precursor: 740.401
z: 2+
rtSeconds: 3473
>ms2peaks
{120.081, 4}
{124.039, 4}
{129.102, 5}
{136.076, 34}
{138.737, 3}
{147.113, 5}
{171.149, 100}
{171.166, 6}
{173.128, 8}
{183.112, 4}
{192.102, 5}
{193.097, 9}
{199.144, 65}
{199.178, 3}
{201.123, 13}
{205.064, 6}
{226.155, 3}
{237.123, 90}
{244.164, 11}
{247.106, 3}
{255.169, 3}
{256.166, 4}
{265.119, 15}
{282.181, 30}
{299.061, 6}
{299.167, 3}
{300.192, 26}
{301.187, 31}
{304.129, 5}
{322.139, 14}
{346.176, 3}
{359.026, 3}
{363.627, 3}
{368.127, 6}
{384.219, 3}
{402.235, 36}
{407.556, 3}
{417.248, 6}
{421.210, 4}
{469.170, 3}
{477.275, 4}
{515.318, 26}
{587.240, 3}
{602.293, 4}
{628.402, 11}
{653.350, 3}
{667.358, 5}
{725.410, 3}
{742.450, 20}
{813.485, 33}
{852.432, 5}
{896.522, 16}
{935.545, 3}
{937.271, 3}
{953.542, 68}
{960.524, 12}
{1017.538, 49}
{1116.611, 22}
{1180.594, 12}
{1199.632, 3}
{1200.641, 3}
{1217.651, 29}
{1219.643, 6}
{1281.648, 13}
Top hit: VVTYGM(ox)ANLLTGPK
Confidence: confident
Theoretical neutral mass: 1478.7803 Da
Explained intensity: 88%
Cleavages seen: 12 of 13
Protein: Synaptic vesicle membrane protein VAT-1 homolog (VAT1, Q99536)
Peak annotations:
147.113: y1
244.164: y2
301.187: y3
402.235: y4
515.318: y5
628.402: y6
742.450: y7
813.485: y8
960.524: y9
1017.538: y10
1180.594: y11
1281.648: y12
199.144: b2
300.192: b3
129.102: y1-H2O
226.155: y2-H2O
896.522: y9-CH4SO
953.542: y10-CH4SO
1116.611: y11-CH4SO
1217.651: y12-CH4SO
282.181: b3-H2O
171.149: a2
173.128: internal-VT-CO
183.112: internal-VT-H2O
201.123: internal-VT
205.064: internal-GM(ox)
237.123: internal-TY-CO
247.106: internal-TY-H2O
265.119: internal-TY
304.129: internal-TYG-H2O
322.139: internal-TYG
368.127: internal-YGM(ox)
421.210: internal-VTYG
136.076: Imm-Y

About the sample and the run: The sample material stems from Homo sapiens. Protein digestion was performed with trypsin. Fragmentation by HCD; spectra measured on Q Exactive HF.